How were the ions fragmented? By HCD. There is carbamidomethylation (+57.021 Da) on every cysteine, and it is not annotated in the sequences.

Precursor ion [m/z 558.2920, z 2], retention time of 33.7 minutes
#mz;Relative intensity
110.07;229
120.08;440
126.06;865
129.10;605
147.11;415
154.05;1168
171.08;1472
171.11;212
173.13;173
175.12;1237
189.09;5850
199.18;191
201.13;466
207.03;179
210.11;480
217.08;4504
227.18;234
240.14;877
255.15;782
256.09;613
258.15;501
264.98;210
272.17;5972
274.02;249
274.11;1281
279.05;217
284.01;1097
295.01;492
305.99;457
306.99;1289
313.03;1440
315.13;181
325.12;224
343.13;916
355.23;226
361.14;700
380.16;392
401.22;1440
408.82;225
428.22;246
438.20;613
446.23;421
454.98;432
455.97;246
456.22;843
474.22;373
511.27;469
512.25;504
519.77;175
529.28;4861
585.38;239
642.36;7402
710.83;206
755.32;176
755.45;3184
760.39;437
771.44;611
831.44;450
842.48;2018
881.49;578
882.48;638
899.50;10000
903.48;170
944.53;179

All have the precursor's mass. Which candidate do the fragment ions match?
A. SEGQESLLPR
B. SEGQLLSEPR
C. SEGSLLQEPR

Candidate C. The matched b and y ions number 7 for A, 7 for B and 12 for C.

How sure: almost certain, 99%
Identified fragments:
- 175.12: y1 +R
- 272.17: y2 +P
- 401.22: y3 +E
- 529.28: y4 +Q
- 642.36: y5 +L
- 755.45: y6 +L
- 842.48: y7 +S
- 899.50: y8 +G
- 217.08: b2 +SE
- 274.11: b3 +G
- 361.14: b4 +S
- 474.22: b5 +L
- 255.15: y2-NH3
- 511.27: y4-H2O
- 512.25: y4-NH3
- 881.49: y8-H2O
- 882.48: y8-NH3
- 256.09: b3-H2O
- 343.13: b4-H2O
- 456.22: b5-H2O
- 189.09: a2
- 446.23: a5
- 173.13: internal SL-CO
- 199.18: internal LL-CO
- 201.13: internal SL
- 227.18: internal LL
- 240.14: internal GSL-H2O
- 258.15: internal GSL